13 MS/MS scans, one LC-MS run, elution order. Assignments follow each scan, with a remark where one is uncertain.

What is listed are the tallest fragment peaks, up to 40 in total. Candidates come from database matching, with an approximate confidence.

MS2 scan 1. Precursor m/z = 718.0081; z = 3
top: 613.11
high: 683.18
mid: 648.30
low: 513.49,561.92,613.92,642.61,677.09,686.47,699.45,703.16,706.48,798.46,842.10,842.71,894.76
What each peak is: nothing assigned
Candidate: not identified
Precursor neutral mass: 2151.002 Da

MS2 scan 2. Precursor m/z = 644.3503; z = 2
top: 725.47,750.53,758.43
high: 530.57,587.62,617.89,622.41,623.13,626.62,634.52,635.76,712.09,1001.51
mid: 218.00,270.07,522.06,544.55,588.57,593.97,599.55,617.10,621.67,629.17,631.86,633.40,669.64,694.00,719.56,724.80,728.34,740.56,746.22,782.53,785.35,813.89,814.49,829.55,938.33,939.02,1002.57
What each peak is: nothing assigned
Candidate: no peptide assigned
Precursor neutral mass: 1286.686 Da

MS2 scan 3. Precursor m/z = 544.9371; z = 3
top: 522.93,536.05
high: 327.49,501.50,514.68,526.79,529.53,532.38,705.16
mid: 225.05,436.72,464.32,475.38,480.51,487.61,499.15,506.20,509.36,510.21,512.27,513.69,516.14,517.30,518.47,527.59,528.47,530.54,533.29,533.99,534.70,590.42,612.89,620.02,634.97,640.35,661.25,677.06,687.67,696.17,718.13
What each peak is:
y4	475.38
y5	590.42
y6	661.25
y12++	705.16
y13+++	516.14
b2	225.05
b12++	687.67
Candidate: SHYK(cam)VGENADSQIK - 0.40 or SHYKVGE(cam)NADSQIK - 0.25 or anything else - 0.35
Precursor neutral mass: 1631.789 Da

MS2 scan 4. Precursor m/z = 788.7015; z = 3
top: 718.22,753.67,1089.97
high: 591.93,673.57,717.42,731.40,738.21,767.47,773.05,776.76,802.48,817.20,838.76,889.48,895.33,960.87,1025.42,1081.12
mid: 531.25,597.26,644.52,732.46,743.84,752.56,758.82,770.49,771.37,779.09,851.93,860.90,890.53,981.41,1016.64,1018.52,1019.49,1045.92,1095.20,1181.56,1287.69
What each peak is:
y4	531.25
y5	644.52
y6	731.40
y7	802.48
y8	889.48
y9	1018.52
y10	1181.56
y12++	717.42
y14++	838.76
y15++	895.33
y16++	960.87
y17++	1025.42
y18++	1089.97
b12++	738.21
b14++	817.20
b15++	860.90
b17++	981.41
b18++	1045.92
y17-H2O++	1016.64
b15-H2O++	851.93
y6 isotope	732.46
y8 isotope	890.53
y9 isotope	1019.49
Candidate: GKEEMLN(deam)QHDYESASLQEVR - 0.65 or GKEEMLNQ(deam)HDYESASLQEVR - 0.35
Taxon: Mus musculus
Precursor neutral mass: 2363.083 Da

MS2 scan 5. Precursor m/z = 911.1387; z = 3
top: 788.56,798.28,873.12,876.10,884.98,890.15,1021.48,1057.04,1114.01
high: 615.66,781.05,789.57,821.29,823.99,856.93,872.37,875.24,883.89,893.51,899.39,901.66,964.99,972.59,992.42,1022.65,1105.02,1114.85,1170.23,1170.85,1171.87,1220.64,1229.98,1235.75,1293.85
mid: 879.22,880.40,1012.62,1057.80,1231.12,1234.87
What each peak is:
y7	788.56
y8	901.66
y17++	964.99
y18++	1021.48
y19++	1057.04
y20++	1114.01
y21++	1170.85
y21+++	781.05
y22+++	823.99
b15++	880.40
y18-H2O++	1012.62
y15++ or b15-NH3++	872.37
y9 or b17++	972.59
y7 isotope	789.57
Candidate: DFELNALNARIEDEQ(deam)ALGSQLQKK - 0.55 or DFELNALN(deam)ARIEDEQALGSQLQKK - 0.15 or DFELNALNAR(cit)IEDEQALGSQLQKK - 0.05 or anything else - 0.25
Precursor neutral mass: 2730.394 Da

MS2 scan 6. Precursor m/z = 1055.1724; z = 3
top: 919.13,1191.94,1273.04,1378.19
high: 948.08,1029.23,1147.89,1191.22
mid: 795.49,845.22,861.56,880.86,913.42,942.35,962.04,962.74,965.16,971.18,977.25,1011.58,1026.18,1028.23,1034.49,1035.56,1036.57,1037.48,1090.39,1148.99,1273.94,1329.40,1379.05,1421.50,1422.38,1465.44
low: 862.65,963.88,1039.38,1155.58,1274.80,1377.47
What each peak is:
y7	861.56
y14++	795.49
y15++	845.22
y17++	962.04
y18++	1026.18
y20++	1147.89
y21++	1191.94
y22++	1273.04
y24++	1378.19
y24+++	919.13
y25++	1421.50
y25+++	948.08
y26++	1465.44
y26+++	977.25
b19++	1037.48
y9 or y19++	1090.39
y7 isotope	862.65
Candidate: AYSSPLYSDQ(deam)QYAVSAANRNDPVFETLR - 0.35 or AYSSPLYSDQQ(deam)YAVSAANRNDPVFETLR - 0.25 or AYSSPLYSDQQYAVSAAN(deam)RNDPVFETLR - 0.15 or AYSSPLYSDQQYAVSAANRN(deam)DPVFETLR - 0.15
Taxon: Mus musculus
Precursor neutral mass: 3162.495 Da

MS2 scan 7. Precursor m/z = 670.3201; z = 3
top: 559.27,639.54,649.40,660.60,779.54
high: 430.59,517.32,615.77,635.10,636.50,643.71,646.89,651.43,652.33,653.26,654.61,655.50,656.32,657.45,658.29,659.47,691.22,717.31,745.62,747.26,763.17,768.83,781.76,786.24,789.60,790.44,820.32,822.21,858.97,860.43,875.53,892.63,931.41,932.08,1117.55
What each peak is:
y4	430.59
y5	517.32
y7	779.54
y8	892.63
b7	745.62
b8	860.43
b9	931.41
b11	1117.55
b11++	559.27
b12++	615.77
b14++	747.26
b17++	875.53
b18++	932.08
Candidate: RSGEGQ(deam)EDAGELDFSGLLK - 0.65 or R(cit)SGEGQEDAGELDFSGLLK - 0.25
Taxon: Mus musculus
Precursor neutral mass: 2007.938 Da

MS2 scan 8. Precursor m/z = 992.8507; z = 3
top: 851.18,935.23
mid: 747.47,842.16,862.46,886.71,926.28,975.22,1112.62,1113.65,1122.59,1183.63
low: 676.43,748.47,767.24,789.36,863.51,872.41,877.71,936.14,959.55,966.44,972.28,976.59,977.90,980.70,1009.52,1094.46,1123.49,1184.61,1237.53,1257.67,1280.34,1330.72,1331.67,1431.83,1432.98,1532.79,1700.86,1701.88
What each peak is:
y7	789.36
y9	959.55
y12	1257.67
b20++	1009.52
b22++	1094.46
y11-NH3	1183.63
b17-H2O	1701.88
b17-H2O++	851.18
a11	1122.59
y11-NH3 isotope	1184.61
Candidate: SHN(deam)TEPGLVLTLGQGDVGQLGLGESVLER - 0.25 or SHNTEPGLVLTLGQ(deam)GDVGQLGLGESVLER - 0.15 or SHNTEPGLVLTLGQGDVGQLGLGESVLER with an M+1 precursor - 0.10 or anything else - 0.50
Precursor neutral mass: 2975.530 Da

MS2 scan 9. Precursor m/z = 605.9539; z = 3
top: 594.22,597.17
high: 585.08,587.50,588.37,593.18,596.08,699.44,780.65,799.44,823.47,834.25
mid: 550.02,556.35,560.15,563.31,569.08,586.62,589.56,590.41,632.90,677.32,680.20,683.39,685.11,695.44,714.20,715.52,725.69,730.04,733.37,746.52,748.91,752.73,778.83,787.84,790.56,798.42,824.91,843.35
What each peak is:
y6	680.20
y14++	787.84
b13++	748.91
b14++	799.44
Candidate: (cam)-AISEELDHALNDMTSI - 0.35 or anything else - 0.65
Precursor neutral mass: 1814.840 Da

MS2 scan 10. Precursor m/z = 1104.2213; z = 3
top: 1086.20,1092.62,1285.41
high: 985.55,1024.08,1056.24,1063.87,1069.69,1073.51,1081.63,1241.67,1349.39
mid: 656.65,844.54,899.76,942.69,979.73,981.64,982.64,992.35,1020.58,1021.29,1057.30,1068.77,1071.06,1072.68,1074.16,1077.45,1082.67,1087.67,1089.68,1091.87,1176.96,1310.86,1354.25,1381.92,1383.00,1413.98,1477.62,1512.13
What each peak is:
y7	844.54
y8	981.64
y11	1310.86
y12	1381.92
y18++	1020.58
y19++	1056.24
y21++	1176.96
y22++	1241.67
y23++	1285.41
y24++	1349.39
y25++	1413.98
y26++	1477.62
y27+++	1024.08
b27++	1512.13
b24-H2O++	1354.25
y8 isotope	982.64
y12 isotope	1383.00
Candidate: QIDQEKSELQ(deam)ASLEEAEASLEHEEGKILR - 0.35 or anything else - 0.65
Precursor neutral mass: 3309.642 Da

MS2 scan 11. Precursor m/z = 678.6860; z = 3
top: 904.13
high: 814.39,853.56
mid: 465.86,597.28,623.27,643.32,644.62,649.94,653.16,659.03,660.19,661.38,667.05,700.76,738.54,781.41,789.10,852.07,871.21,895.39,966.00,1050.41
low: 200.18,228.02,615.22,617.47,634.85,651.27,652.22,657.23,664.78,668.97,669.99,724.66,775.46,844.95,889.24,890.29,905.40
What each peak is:
y5	617.47
y11++	623.27
y12++	659.03
y13++	724.66
y14++	789.10
y15++	853.56
y16++	904.13
b2	228.02
y7-NH3	814.39
y12-H2O++	649.94
a2	200.18
b13-H2O++ or b13-NH3++	700.76
Candidate: NLTEEMAGLDETIAK(cam)LTK - 0.30 or anything else - 0.70
Precursor neutral mass: 2033.036 Da

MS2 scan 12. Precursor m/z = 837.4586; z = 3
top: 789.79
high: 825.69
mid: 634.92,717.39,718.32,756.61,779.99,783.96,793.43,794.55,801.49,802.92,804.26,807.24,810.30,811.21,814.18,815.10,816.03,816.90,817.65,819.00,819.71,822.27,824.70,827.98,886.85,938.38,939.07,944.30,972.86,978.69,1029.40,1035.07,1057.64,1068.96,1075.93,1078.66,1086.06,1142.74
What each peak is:
y6	717.39
y9	1057.64
y14++	802.92
y17++	938.38
b7	804.26
b11++	634.92
Candidate: ENDFKGLTSLYALILNNNKLTK with an M+1 precursor - 0.40 or EN(deam)DFKGLTSLYALILNNNKLTK - 0.20 or anything else - 0.40
Precursor neutral mass: 2509.354 Da (M+1 peak)

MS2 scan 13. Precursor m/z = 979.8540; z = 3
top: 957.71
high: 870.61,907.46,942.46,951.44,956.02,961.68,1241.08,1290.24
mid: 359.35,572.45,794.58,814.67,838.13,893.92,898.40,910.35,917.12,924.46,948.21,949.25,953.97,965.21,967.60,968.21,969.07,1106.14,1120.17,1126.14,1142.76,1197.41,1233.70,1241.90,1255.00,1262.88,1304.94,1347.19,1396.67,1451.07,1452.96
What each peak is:
y3	359.35
y12	1262.88
y17++	898.40
y23++	1241.08
y24++	1304.94
b8	942.46
b10	1142.76
b14++	794.58
b15++	838.13
b17++	910.35
b22++	1197.41
b8-H2O	924.46
Candidate: ISQKDIEQSIKSETSGSFEDALLAIVK with an M+1 precursor - 0.85 or anything else - 0.15
Chemical formula: C128H214N32O46
Taxon: Mus musculus
Precursor neutral mass: 2936.540 Da (M+1 peak)

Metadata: The sample originates from Mus musculus. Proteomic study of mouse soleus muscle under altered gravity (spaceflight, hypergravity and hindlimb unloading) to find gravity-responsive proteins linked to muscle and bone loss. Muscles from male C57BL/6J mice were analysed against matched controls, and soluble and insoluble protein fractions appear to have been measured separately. The peptides result from digestion with trypsin. Spectra from LTQ Orbitrap Elite, fragmentation method CID. Fragment m/z values are accurate only to about 0.5.